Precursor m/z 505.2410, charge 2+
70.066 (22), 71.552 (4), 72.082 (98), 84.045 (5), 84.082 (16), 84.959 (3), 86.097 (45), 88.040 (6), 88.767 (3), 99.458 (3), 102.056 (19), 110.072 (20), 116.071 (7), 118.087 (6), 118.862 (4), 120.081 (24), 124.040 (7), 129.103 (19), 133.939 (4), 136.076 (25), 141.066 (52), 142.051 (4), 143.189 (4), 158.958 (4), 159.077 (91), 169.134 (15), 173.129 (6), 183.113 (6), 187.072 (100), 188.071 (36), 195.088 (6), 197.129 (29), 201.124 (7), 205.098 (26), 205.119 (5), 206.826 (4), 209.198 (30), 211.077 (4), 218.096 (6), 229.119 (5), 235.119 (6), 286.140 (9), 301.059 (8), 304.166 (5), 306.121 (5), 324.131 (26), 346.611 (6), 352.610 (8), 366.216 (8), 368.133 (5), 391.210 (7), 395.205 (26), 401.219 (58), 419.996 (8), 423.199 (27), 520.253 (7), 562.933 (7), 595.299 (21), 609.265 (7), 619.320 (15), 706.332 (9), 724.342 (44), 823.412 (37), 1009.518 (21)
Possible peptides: {"GEVEGHPVW": "firm, 99%"}
Mods: none
Error: +0.9 ppm
Matched intensity: 61%
Taxon: Homo sapiens
Interpreted peaks:
ion	m/z
y1	205.098
y2	304.166
y3	401.219
y5	595.299
y6	724.342
y7	823.412
b2	187.072
b3	286.140
b6	609.265
y6-H2O	706.332
a2	159.077
PV-CO internal	169.134
GH internal	195.088
PV internal	197.129
EV-CO internal	201.124
EV internal	229.119
HP internal	235.119
EGH-H2O internal	306.121
EGH internal	324.131
GHPV internal	391.210
VEGH internal	423.199
Imm-P	70.066
Imm-V	72.082
Imm-E-H2O	84.045
Imm-E	102.056
Imm-H	110.072

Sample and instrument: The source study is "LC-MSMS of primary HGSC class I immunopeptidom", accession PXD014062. Source species: Homo sapiens. Experimental condition: material: ovarian tumor tissue; clinical group: high-grade serous ovarian carcinoma; extract: MHC class I immunoprecipitated peptides (W6/32). The peptides were not produced by a protease digestion step. The experiment used Q Exactive HF as its mass spectrometer.